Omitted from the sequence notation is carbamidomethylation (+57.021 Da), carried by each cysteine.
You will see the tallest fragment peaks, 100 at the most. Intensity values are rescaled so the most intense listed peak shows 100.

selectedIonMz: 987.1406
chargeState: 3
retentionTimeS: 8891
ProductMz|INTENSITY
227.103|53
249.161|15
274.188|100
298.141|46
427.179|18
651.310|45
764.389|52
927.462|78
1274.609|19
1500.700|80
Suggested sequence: YLTSTGIADTAFFAPEAEFYIFDDVR (low)
Fragment assignments: 274.188 [y2+], 1500.700 [y12+], 927.462 [y7+], 227.103 [int. PE], 764.389 [y6+], 298.141 [int. APE], 651.310 [y5+], 1274.609 [y10+], 249.161 [a2+]

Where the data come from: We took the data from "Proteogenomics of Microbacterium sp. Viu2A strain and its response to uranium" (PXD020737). The sample originates from Microbacterium sp. Experimental condition: strain: Viu2A. Proteins were digested with trypsin. Spectra were acquired on Q Exactive HF.